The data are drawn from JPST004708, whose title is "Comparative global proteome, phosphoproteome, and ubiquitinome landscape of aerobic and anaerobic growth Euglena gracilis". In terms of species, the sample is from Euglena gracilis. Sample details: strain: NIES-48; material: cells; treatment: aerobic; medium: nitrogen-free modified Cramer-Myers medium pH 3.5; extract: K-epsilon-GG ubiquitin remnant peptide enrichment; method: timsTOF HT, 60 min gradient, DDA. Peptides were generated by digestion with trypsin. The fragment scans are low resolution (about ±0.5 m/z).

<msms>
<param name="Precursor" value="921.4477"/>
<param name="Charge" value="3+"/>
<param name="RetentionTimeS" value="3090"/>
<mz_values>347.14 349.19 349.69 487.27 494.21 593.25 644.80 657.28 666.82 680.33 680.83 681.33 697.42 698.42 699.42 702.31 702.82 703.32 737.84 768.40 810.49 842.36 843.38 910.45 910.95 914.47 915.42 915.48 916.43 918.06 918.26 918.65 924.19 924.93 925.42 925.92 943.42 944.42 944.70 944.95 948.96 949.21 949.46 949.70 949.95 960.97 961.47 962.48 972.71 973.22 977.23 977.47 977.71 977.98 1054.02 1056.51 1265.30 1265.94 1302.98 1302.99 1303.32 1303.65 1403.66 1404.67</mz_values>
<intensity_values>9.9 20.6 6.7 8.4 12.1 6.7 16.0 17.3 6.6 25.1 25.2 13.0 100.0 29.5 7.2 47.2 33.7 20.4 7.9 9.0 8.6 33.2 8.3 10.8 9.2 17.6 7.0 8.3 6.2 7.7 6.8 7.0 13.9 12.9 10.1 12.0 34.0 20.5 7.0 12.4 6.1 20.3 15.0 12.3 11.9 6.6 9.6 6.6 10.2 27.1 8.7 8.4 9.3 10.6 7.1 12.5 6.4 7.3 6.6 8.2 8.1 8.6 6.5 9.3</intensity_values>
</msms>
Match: VDRPLWFPGGYAPSYLTGQYFGDR
Posterior probability: 0.90
Modifications: none; Molecular formula: C131H180N32O35; Mass error: -2.8 ppm; Intensity explained: 36%; Bonds covered: 9 of 23; From protein: Chloroplast light-harvesting complex I protein (Lhca5, A8HPC6); Location: 193-216; Residues the ladder does not order: V1-F7, P8-Y11, P13-Y15, G18-Q19, G22-R24
Fragment assignments:
m/z 347.14: y3
m/z 494.21: y4
m/z 644.80: b11^2+
m/z 657.28: y5
m/z 680.83: b12^2+
m/z 702.31: y12^2+
m/z 737.84: y13^2+
m/z 768.40: y6-NH3
m/z 810.49: y14-H2O^2+
m/z 842.36: y7
m/z 843.38: y7 isotope
m/z 910.45: b16^2+
m/z 914.47: b7
m/z 915.42: b7 isotope
m/z 924.93: y17^2+
m/z 943.42: y8
m/z 944.42: y8 isotope
m/z 961.47: b17^2+
m/z 1054.02: b19^2+
m/z 1056.51: y9
m/z 1403.66: y12